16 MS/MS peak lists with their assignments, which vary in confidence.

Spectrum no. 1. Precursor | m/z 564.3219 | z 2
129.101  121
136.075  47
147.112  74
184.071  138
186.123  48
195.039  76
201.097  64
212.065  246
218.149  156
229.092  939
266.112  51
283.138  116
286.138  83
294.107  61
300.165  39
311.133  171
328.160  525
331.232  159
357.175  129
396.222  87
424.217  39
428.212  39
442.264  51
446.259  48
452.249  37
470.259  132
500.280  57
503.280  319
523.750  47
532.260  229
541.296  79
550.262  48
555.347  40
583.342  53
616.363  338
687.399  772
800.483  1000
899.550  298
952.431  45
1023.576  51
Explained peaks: y1-H2O at 129.101 | y1 at 147.112 | a2 at 201.097 | b2-NH3 at 212.065 | y2 at 218.149 | b2 at 229.092 | LGD internal at 286.138 | a3 at 300.165 | b3-NH3 at 311.133 | b3 at 328.160 | y3 at 331.232 | ALGD internal at 357.175 | b4-NH3 at 424.217 | y4 at 446.259 | y5 at 503.280 | y6 at 616.363 | y7 at 687.399 | y8 at 800.483 | y9 at 899.550
Candidate sequences: {"NNVLALGDLAK": "99%"}
Chemical formula: C49H86N14O16
Calculated monoisotopic mass: 1126.6346 Da

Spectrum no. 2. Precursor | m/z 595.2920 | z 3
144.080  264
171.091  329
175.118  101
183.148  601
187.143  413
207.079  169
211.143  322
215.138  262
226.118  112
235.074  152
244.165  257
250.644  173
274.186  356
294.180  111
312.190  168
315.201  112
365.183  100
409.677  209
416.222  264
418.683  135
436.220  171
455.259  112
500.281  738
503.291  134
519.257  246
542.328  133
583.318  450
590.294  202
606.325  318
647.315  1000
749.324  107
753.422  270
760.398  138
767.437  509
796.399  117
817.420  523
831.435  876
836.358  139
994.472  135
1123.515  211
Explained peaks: y2 at 244.165 | y3 at 315.201 | y5-CH4SO at 455.259 | y5 at 519.257 | y7-CH4SO at 583.318 | y6 at 590.294 | y7 at 647.315 | b7-H2O at 749.324 | y9-CH4SO at 753.422 | y8 at 760.398 | y9 at 817.420 | b8-H2O at 836.358
Candidate sequences: {"YC[Carbamidomethyl]SLAATSLGLGAGM[Oxidation]APK": "90%"}
Chemical formula: C76H126N20O25S2
Calculated monoisotopic mass: 1782.8644 Da

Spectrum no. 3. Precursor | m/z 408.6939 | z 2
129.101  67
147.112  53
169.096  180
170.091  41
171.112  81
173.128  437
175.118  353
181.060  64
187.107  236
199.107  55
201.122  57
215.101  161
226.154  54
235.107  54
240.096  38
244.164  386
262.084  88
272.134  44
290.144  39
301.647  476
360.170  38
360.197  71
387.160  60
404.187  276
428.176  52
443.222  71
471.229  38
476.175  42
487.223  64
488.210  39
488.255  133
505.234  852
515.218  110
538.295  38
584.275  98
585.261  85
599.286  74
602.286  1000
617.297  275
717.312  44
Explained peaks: PT-CO internal at 171.112 | y1 at 175.118 | a2 at 187.107 | PT internal at 199.107 | b2 at 215.101 | y2-H2O at 272.134 | y2 at 290.144 | y5^2+ at 301.647 | y3-NH3 at 387.160 | y3 at 404.187 | DPTN internal at 428.176 | y4-H2O at 487.223 | y4-NH3 at 488.210 | y4 at 505.234 | y5-H2O at 584.275 | y5-NH3 at 585.261 | y5 at 602.286 | y6 at 717.312
Candidate sequences: {"VDPTNDR": "99%"}
Chemical formula: C32H53N11O14
Calculated monoisotopic mass: 815.3773 Da

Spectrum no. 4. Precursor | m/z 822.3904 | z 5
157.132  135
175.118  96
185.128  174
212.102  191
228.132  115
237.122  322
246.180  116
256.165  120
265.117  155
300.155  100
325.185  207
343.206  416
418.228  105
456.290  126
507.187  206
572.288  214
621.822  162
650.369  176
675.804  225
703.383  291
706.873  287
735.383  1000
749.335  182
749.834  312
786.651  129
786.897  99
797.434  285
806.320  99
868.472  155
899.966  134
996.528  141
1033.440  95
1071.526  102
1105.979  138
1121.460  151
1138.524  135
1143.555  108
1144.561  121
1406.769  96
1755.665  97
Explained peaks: a2 at 157.132 | y1 at 175.118 | b2 at 185.128 | IGG internal at 228.132 | b3 at 256.165 | b4-H2O at 325.185 | y3 at 343.206 | y4 at 456.290 | y10^2+ at 572.288 | y11^2+ at 621.822 | y6 at 650.369 | y14-CH4SO^2+ at 703.383 | y13^2+ at 706.873 | y14^2+ at 735.383 | y7 at 797.434 | y8 at 868.472 | y17^2+ at 899.966 | y9 at 996.528 | b20^2+ at 1105.979 | y10 at 1143.555 | y10 isotope at 1144.561
Candidate sequences: {"ALASIEDFNEAFGTHFSDEEVDTIGGLVM[Oxidation]QAFGHLPAR": "90%"}
Chemical formula: C182H271N47O60S
Calculated monoisotopic mass: 4106.9320 Da

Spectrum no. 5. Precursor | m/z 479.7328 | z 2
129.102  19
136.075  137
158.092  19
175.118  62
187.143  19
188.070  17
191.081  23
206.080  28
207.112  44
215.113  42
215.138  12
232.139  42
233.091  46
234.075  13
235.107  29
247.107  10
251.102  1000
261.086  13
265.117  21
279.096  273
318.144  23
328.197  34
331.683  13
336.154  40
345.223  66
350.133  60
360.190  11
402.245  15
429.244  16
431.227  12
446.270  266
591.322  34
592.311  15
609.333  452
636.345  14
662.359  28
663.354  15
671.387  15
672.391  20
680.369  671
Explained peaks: imm Y at 136.075 | y1-NH3 at 158.092 | y1 at 175.118 | TI-CO internal at 187.143 | YA-CO internal at 207.112 | y2-NH3 at 215.113 | TI internal at 215.138 | y2 at 232.139 | YA internal at 235.107 | YT-H2O internal at 247.107 | a2 at 251.102 | b2-H2O at 261.086 | YT internal at 265.117 | b2 at 279.096 | AYT-H2O internal at 318.144 | y3-NH3 at 328.197 | y6-H2O^2+ at 331.683 | AYT internal at 336.154 | y3 at 345.223 | b3 at 350.133 | y4-NH3 at 429.244 | y4 at 446.270 | y5-H2O at 591.322 | y5-NH3 at 592.311 | y5 at 609.333 | y6-H2O at 662.359 | y6 at 680.369
Candidate sequences: {"DYAYTIGR": "99%"}
Chemical formula: C43H63N11O14
Calculated monoisotopic mass: 957.4556 Da

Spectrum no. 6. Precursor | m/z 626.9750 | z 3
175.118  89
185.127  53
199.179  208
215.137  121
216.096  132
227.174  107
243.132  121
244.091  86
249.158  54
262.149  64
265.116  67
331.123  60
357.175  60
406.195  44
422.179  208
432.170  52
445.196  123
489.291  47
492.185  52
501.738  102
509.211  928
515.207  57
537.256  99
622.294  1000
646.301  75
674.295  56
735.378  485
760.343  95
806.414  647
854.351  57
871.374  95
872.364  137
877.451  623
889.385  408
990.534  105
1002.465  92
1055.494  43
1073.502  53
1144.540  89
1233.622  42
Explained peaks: y1 at 175.118 | LA internal at 185.127 | LL-CO internal at 199.179 | TL internal at 215.137 | b2 at 216.096 | LL internal at 227.174 | EL internal at 243.132 | QD internal at 244.091 | y2 at 262.149 | b3 at 331.123 | LNE internal at 357.175 | y3 at 422.179 | b4 at 432.170 | y4-NH3 at 492.185 | y4 at 509.211 | b5-H2O at 515.207 | y5 at 622.294 | b6 at 646.301 | y6 at 735.378 | b7 at 760.343 | y7 at 806.414 | b8-H2O at 871.374 | b8-NH3 at 872.364 | y8 at 877.451 | b8 at 889.385 | y9 at 990.534 | b9 at 1002.465 | b10-H2O at 1055.494 | b10 at 1073.502 | b11 at 1144.540 | y11 at 1233.622
Candidate sequences: {"SQDTTLNELAALLSC[Carbamidomethyl]SR": "99%"}
Chemical formula: C76H131N23O30S
Calculated monoisotopic mass: 1877.9153 Da

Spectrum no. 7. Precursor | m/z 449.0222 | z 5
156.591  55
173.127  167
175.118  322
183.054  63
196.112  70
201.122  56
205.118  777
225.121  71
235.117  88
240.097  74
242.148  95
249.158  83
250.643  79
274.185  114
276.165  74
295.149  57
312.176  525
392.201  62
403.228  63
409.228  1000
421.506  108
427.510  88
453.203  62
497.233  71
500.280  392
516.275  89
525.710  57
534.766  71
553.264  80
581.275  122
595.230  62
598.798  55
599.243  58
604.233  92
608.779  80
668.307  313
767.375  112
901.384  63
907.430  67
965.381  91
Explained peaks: y2^2+ at 156.591 | SI-CO internal at 173.127 | y1 at 175.118 | SI internal at 201.122 | y3^2+ at 205.118 | b2-NH3 at 225.121 | PH internal at 235.117 | b2 at 242.148 | y2-NH3 at 295.149 | y2 at 312.176 | y3-NH3 at 392.201 | y3 at 409.228 | y5 at 581.275 | y6 at 668.307 | y7 at 767.375 | y9-CH4SO at 907.430
Candidate sequences: {"IQQSINALHQHGM[Oxidation]VSGDPHR": "90%"}
Chemical formula: C93H149N33O30S
Calculated monoisotopic mass: 2240.0869 Da

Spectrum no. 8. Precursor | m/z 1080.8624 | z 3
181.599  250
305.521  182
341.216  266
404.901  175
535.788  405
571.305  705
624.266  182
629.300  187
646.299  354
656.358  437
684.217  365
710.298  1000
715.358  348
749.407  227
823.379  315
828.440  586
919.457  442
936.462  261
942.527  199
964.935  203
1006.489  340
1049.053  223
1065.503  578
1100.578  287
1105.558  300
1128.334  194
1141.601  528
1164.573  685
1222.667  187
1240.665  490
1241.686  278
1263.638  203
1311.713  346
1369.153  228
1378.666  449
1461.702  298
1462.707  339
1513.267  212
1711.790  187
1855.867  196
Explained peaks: b9^2+ at 535.788 | b10^2+ at 571.305 | y6-CH4SO at 646.299 | y6 at 710.298 | b6 at 715.358 | y7 at 823.379 | b7 at 828.440 | y8 at 936.462 | y9 at 1065.503 | y10-CH4SO at 1100.578 | b10 at 1141.601 | y10 at 1164.573 | b11-H2O at 1222.667 | b11 at 1240.665 | y11 at 1263.638 | y12 at 1378.666 | y13-CH4SO at 1461.702 | y13-CH4SO isotope at 1462.707 | y15 at 1711.790
Candidate sequences: {"[Acetyl]-SITKDQIIEAVSAMSVM[Oxidation]DVVELISAM[Oxidation]EEK": "70%", "[Acetyl]-SITKDQIIEAVSAM[Oxidation]SVMDVVELISAM[Oxidation]EEK": "20%"}
Localization is not certain.

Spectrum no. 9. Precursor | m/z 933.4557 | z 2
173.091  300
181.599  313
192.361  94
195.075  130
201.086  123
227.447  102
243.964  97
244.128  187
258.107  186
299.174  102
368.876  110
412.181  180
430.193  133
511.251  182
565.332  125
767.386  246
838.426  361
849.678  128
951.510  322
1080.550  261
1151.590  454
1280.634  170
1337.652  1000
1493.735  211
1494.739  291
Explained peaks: b2 at 173.091 | AE internal at 201.086 | b3 at 244.128 | AEG internal at 258.107 | b5-H2O at 412.181 | b5 at 430.193 | b6-H2O at 511.251 | y5 at 565.332 | y7 at 767.386 | y8 at 838.426 | y9 at 951.510 | y10 at 1080.550 | y11 at 1151.590 | y12 at 1280.634 | y13 at 1337.652 | y15 at 1493.735 | y15 isotope at 1494.739
Candidate sequences: {"TAAEGVGEAELASDAAYLK": "99%"}
Chemical formula: C80H128N20O31
Calculated monoisotopic mass: 1864.9054 Da

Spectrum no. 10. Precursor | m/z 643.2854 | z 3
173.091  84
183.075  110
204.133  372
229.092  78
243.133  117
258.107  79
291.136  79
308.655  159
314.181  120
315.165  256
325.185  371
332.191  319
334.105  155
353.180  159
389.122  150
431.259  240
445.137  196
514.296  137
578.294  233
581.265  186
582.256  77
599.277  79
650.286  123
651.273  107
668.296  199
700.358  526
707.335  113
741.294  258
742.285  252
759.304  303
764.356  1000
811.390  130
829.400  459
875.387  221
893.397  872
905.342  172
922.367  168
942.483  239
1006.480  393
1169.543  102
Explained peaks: a2 at 173.091 | b2-H2O at 183.075 | y2 at 204.133 | NN internal at 229.092 | LE internal at 243.133 | b3 at 258.107 | y3-H2O at 314.181 | y3-NH3 at 315.165 | y3 at 332.191 | GEM[Oxidation] internal at 334.105 | b4-H2O at 353.180 | NNC[Carbamidomethyl] internal at 389.122 | y4 at 431.259 | y5-CH4SO at 514.296 | y5 at 578.294 | b6-H2O at 581.265 | b6 at 599.277 | y7-CH4SO at 700.358 | y6 at 707.335 | b7-H2O at 741.294 | b7-NH3 at 742.285 | b7 at 759.304 | y7 at 764.356 | y8-CH4SO at 829.400 | y8-H2O at 875.387 | y8 at 893.397 | b8-NH3 at 905.342 | b8 at 922.367 | y9-CH4SO at 942.483 | y9 at 1006.480 | y10 at 1169.543
Candidate sequences: {"EAGINNC[Carbamidomethyl]YLEGEM[Oxidation]VQGK": "99%"}
Chemical formula: C79H126N22O30S2
Calculated monoisotopic mass: 1926.8452 Da

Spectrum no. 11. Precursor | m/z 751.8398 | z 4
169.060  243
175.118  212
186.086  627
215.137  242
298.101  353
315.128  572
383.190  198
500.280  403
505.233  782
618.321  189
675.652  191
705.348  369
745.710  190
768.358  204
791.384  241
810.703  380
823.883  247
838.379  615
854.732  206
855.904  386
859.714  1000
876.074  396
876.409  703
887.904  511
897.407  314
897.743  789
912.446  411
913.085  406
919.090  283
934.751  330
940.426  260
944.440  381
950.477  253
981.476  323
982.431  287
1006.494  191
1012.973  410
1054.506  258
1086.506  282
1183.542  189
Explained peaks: b2-NH3 at 169.060 | y1 at 175.118 | b2 at 186.086 | b3-NH3 at 298.101 | b3 at 315.128 | y5 at 505.233 | y6 at 618.321 | y18^3+ at 675.652 | y7 at 705.348 | y21^3+ at 810.703 | y16-CH4SO^2+ at 855.904 | y22^3+ at 859.714 | y16^2+ at 887.904 | y23^3+ at 897.407 | y23^3+ isotope at 897.743 | y17-CH4SO^2+ at 912.446 | y24^3+ at 940.426 | y17^2+ at 944.440 | y18^2+ at 1012.973 | y19-CH4SO^2+ at 1054.506 | y19^2+ at 1086.506
Candidate sequences: {"ANELM[Oxidation]EEFHIEHLRDSM[Oxidation]GQSLSGGER": "90%"}
Chemical formula: C123H194N38O46S2
Calculated monoisotopic mass: 3003.3451 Da

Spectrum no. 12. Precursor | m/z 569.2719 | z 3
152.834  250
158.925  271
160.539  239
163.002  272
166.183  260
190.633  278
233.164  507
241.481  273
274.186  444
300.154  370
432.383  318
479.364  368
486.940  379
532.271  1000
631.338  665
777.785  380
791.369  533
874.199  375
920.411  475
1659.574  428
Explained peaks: a2 at 233.164 | y2 at 274.186 | IGE internal at 300.154 | y4 at 532.271 | y5 at 631.338 | y6 at 791.369 | y7 at 920.411
Candidate sequences: {"FIGELPEEC[Carbamidomethyl]VEEVR": "90%"}
Chemical formula: C74H116N18O26S
Calculated monoisotopic mass: 1704.8029 Da

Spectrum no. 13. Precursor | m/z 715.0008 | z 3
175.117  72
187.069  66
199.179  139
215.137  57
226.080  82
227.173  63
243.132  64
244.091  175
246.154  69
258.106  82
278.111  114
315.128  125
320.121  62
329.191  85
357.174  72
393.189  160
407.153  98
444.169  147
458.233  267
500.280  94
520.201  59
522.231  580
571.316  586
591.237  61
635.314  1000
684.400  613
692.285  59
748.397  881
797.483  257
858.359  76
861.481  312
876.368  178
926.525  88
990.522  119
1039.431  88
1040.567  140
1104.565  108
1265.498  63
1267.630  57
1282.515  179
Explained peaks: y1 at 175.117 | b2 at 187.069 | LL-CO internal at 199.179 | EL-CO internal at 215.137 | LL internal at 227.173 | EL internal at 243.132 | DQ internal at 244.091 | y2 at 246.154 | QE internal at 258.106 | YN internal at 278.111 | b3 at 315.128 | FDG internal at 320.121 | y3-CH4SO at 329.191 | NEL internal at 357.174 | y3 at 393.189 | YNE internal at 407.153 | b4 at 444.169 | y4-CH4SO at 458.233 | DQEF internal at 520.201 | y4 at 522.231 | y5-CH4SO at 571.316 | b5 at 591.237 | y5 at 635.314 | y6-CH4SO at 684.400 | y6 at 748.397 | y7-CH4SO at 797.483 | b8-H2O at 858.359 | y7 at 861.481 | b8 at 876.368 | y8-CH4SO at 926.525 | y8 at 990.522 | b9 at 1039.431 | y9-CH4SO at 1040.567 | y9 at 1104.565 | b11-NH3 at 1265.498 | y10 at 1267.630 | b11 at 1282.515
Candidate sequences: {"ADQEFDGLYNELLLEM[Oxidation]AR": "99%"}
Chemical formula: C93H143N23O33S
Calculated monoisotopic mass: 2141.9939 Da

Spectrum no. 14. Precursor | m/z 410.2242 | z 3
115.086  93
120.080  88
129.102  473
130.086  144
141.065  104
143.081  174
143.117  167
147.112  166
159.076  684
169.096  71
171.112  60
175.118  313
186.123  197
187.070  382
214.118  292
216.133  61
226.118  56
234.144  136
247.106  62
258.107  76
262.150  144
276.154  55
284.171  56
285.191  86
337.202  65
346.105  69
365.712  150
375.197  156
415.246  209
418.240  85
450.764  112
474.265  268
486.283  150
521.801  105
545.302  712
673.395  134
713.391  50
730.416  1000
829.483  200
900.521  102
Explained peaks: AA-CO internal at 115.086 | AA internal at 143.081 | AV-CO internal at 143.117 | a2 at 159.076 | AV internal at 171.112 | y1 at 175.118 | GK internal at 186.123 | b2 at 187.070 | AAA internal at 214.118 | b3 at 258.107 | VGK internal at 285.191 | y6^2+ at 337.202 | y7^2+ at 365.712 | y3 at 375.197 | y8^2+ at 415.246 | y9^2+ at 450.764 | y4 at 474.265 | y10^2+ at 486.283 | y11^2+ at 521.801 | y5 at 545.302 | y6 at 673.395 | y7-NH3 at 713.391 | y7 at 730.416 | y8 at 829.483 | y9 at 900.521
Candidate sequences: {"DAAAAVGKAVAER": "99%"}
Chemical formula: C51H89N17O18
Calculated monoisotopic mass: 1227.6571 Da

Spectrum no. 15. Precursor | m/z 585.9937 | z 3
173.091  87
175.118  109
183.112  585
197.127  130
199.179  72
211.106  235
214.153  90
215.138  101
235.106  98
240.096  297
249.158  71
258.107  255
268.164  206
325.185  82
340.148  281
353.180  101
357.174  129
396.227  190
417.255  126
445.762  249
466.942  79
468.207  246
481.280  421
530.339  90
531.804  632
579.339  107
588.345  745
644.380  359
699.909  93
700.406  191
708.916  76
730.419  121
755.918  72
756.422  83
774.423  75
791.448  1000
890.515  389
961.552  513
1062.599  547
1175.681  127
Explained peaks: TA internal at 173.091 | y1 at 175.118 | a2 at 183.112 | LT-H2O internal at 197.127 | b2 at 211.106 | LT internal at 215.138 | EQ-H2O internal at 240.096 | EQ internal at 258.107 | b3 at 340.148 | VEQ internal at 357.174 | y6^2+ at 396.227 | y3 at 417.255 | y7^2+ at 445.762 | b4 at 468.207 | y8^2+ at 481.280 | y4 at 530.339 | y9^2+ at 531.804 | y10-H2O^2+ at 579.339 | y10^2+ at 588.345 | y5 at 644.380 | y12-H2O^2+ at 699.909 | y12-NH3^2+ at 700.406 | y12^2+ at 708.916 | y6-NH3 at 774.423 | y6 at 791.448 | y7 at 890.515 | y8 at 961.552 | y9 at 1062.599 | y10 at 1175.681
Candidate sequences: {"[Gln->pyro-Glu]-QVEQILTAVFNINKR": "99%"}
Chemical formula: C79H130N22O23
Calculated monoisotopic mass: 1754.9679 Da

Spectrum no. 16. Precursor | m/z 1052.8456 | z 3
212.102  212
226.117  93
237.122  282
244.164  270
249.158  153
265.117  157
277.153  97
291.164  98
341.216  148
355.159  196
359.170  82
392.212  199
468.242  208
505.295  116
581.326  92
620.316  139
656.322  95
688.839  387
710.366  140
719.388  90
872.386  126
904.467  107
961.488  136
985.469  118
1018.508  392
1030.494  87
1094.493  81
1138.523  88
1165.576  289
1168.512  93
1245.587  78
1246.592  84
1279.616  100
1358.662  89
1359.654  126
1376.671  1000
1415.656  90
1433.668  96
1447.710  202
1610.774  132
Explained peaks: PN internal at 212.102 | PQ internal at 226.117 | IY-CO internal at 249.158 | IY internal at 277.153 | y3 at 291.164 | PQE internal at 355.159 | PNF internal at 359.170 | y4 at 392.212 | PQEI internal at 468.242 | y5 at 505.295 | PQEII internal at 581.326 | y6 at 620.316 | b6 at 656.322 | y14^2+ at 688.839 | PQEIIE internal at 710.366 | y7 at 719.388 | y9 at 904.467 | y10 at 961.488 | b9 at 985.469 | y11 at 1018.508 | y12 at 1165.576 | y13 at 1279.616 | y14-NH3 at 1359.654 | b13-H2O at 1415.656 | b13 at 1433.668 | y15 at 1447.710 | y16 at 1610.774
Candidate sequences: {"STPQEIIESVEYGIYAPNFGGGQVDITSGK": "99%"}
Chemical formula: C140H214N34O49
Calculated monoisotopic mass: 3155.5299 Da

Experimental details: Enzyme: trypsin. Instrument: Orbitrap Fusion Lumos (fragmentation by HCD).